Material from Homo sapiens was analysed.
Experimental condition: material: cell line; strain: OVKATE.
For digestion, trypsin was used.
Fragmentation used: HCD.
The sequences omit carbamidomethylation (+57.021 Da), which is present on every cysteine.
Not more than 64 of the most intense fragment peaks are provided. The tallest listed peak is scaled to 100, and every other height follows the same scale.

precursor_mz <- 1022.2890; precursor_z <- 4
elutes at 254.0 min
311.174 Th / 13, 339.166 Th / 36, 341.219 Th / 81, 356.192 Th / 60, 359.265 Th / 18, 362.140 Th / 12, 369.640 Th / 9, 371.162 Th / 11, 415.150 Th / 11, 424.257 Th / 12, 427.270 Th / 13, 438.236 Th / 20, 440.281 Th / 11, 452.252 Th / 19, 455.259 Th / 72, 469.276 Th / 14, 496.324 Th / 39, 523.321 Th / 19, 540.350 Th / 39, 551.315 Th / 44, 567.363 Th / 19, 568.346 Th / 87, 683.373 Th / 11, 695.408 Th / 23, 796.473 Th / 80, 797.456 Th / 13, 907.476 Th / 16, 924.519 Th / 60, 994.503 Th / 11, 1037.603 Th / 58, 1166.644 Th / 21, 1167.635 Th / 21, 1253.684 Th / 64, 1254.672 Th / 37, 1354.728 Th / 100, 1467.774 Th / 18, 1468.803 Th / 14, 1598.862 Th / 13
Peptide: LVQNIIQTAVDQFVRTEETATEMLTSELQTQAHVIK isolated at M+1 (fairly high)
Share of listed intensity explained: 77%; Protein match: A-kinase anchor protein 12 (AKAP12, Q02952); Location: 1549-1584; Taxon: Homo sapiens; Measured neutral mass: 4085.127 Da (M+1 peak); Order taken from the database: L1-Q3, I6-E22, M23-L24, V34-K36
Assigned peaks:
b3	341.219
internal QNI	356.192
y3	359.265
internal TEM	362.140
b4-NH3	438.236
y12+++	452.252
b4	455.259
internal QNII	469.276
y4	496.324
a5	540.350
b5-NH3	551.315
y5	567.363
b5	568.346
y6	695.408
y7	796.473
y8	924.519
y9	1037.603
y10	1166.644
y11	1253.684
y12	1354.728
y14	1598.862